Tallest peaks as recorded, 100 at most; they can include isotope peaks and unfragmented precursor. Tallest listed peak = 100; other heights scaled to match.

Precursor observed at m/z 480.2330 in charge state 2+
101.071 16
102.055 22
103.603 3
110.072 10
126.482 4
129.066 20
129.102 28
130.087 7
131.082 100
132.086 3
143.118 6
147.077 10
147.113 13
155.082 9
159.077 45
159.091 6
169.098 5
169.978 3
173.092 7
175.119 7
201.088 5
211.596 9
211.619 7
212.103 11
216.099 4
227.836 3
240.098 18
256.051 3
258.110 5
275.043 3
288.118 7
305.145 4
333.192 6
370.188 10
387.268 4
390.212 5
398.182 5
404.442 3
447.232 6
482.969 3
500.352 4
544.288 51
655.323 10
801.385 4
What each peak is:
101.07 → immonium Q
102.06 → immonium E
129.10 → y1-H2O
130.09 → y1-NH3
131.08 → a2
132.09 → a2 13C
147.11 → y1
155.08 → int. PG
159.08 → b2
159.09 → immonium W
173.09 → int. AE-CO
201.09 → int. AE
212.10 → int. PGG
240.10 → int. EQ-H2O
258.11 → int. EQ
288.12 → b3
333.19 → y2
390.21 → y3
398.18 → int. PGGW
447.23 → y4
544.29 → y5
655.32 → y6-NH3
801.39 → y7
What it could be: {"SAEQPGGWK": "firm, 99%"}
Modified residues: none
Elemental formula: C42H62N12O14
Theoretical neutral mass: 958.4508 Da
Precursor error: +0.6 ppm
Source protein: Flavohemoprotein (hmp, P39662)
Order taken from the database: S1-A2

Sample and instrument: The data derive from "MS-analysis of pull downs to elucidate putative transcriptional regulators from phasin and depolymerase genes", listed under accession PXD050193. Sample source (organism): Cupriavidus necator H16. Promoter pull-down assays with crude protein extracts of a Ralstonia eutropha (Cupriavidus necator) H16-derived PHA copolymer-producing strain were used to find putative transcriptional regulators of the phasin gene phaP1 and the depolymerase genes phaZ3 and phaZ5. Extracts came from the growth phase (24 h, basal PHA) and the PHA-accumulation phase (72 h) on canola oil. Experimental condition: strain: Re2058/pCB113 (derived from H16); material: promoter pull-down eluate from crude protein extract; medium: mineral salts medium with canola oil and urea; treatment: promoter DNA pull-down. Proteins were subjected to digestion with trypsin. MS/MS acquired on Q Exactive HF. Fragment peaks have been charge-reduced to 1+ wherever their charge could be determined.